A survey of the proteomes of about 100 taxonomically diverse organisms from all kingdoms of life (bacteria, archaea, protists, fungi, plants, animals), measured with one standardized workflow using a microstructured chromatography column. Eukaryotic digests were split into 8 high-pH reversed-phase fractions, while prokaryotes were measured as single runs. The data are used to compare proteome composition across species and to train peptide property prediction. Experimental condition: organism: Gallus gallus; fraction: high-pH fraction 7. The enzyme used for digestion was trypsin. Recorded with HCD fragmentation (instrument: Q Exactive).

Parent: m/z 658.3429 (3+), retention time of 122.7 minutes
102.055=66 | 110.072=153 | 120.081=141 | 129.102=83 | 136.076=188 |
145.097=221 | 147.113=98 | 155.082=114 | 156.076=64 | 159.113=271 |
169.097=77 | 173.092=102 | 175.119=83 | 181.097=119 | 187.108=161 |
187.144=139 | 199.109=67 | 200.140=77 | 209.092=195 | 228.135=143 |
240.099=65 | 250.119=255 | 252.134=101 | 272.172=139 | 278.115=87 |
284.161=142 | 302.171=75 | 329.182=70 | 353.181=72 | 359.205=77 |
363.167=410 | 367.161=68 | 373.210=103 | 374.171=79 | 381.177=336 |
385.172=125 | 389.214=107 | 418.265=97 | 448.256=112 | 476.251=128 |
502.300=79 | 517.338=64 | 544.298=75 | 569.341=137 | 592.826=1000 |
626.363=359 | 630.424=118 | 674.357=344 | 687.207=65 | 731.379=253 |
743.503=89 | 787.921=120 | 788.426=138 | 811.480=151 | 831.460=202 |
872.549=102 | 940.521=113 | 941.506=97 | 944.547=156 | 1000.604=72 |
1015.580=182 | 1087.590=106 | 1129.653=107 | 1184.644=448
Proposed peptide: EPATINYPFEK(+57.02)GPLSPR [0.90]
PTMs: carbamidomethylation on K11; Molecular formula: C90H137N23O27; Calculated mass: 1972.0054 Da; Precursor error: +0.7 ppm; Neutral mass: 1972.007 Da; Residues whose order the peaks leave open: E1-T4, P13-L14
Marked peaks:
102.055	a1
120.081	imm F
136.076	imm Y
145.097	int(AT-CO)
155.082	int(GP)
169.097	int(PA)
173.092	int(AT)
175.119	y1
199.109	a2
209.092	b2-H2O
228.135	y4-NH3^2
250.119	int(NY-CO)
272.172	y2
278.115	int(NY)
329.182	int(TIN)
359.205	y3
374.171	int(PFE)
381.177	b4-H2O
544.298	y9^2
569.341	y5
592.826	y10^2
626.363	y6
674.357	y11^2
731.379	y12^2
787.921	y13^2
788.426	y13^2 M+1
811.480	y7
940.521	y8
1087.590	y9
1184.644	y10